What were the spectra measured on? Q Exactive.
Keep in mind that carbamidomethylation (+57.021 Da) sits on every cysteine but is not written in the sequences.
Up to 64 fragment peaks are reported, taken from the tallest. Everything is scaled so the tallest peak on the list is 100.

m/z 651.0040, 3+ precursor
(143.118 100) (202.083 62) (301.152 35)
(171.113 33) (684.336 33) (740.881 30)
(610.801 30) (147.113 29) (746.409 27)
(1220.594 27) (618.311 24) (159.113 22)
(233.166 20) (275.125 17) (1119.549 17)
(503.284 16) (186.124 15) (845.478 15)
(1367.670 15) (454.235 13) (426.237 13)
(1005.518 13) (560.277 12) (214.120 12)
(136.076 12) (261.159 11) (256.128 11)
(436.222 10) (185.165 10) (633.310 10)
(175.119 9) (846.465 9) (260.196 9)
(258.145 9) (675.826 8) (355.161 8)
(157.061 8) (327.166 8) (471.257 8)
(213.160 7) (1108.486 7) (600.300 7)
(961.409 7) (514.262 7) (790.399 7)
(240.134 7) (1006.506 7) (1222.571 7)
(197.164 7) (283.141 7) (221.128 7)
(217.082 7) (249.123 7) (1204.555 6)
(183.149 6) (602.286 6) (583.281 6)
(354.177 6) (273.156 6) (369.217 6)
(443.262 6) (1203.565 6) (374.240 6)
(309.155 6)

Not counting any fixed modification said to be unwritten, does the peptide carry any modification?
Nope.

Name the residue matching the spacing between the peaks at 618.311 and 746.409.
Difference 128.098, in line with lysine (K) (residue mass 128.095).

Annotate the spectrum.
y1+ +K 147.113; y2+ +I 260.196; y3+ +N 374.240; y4+ +E 503.284; y5+ +D 618.311; y6+ +K 746.409; y7+ +V 845.478; y8+ +C 1005.518; y9+ +N 1119.549; y9++ 560.277; y10+ +T 1220.594; y10++ 610.801; y11+ +F 1367.670; y11++ 684.336; y12++ +L 740.881; b2+ +GL 171.113; b3+ +S 258.145; b5+ +NV 471.257; y5-H2O+ 600.300; y10-NH3+ 1203.565; y10-NH3++ 602.286; y11-NH3++ 675.826; b3-H2O+ 240.134; b4-H2O+ 354.177; b4-NH3+ 355.161; b5-NH3+ 454.235; a2+ 143.118; a5+ 443.262; internal-VL-CO 185.165; internal-NV-CO 186.124; internal-SN 202.083; internal-VL 213.160; internal-NV 214.120; internal-FT-CO 221.128; internal-LF-CO 233.166; internal-FT 249.123; internal-LF 261.159; internal-SNV-H2O 283.141; internal-SNV 301.152; y8+ M+1 1006.506; y10-NH3+ M+1 1204.555

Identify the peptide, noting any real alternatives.
1. GLSNVLFTNCVKDENIK (0.99)

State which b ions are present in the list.
b2, b3 and b5.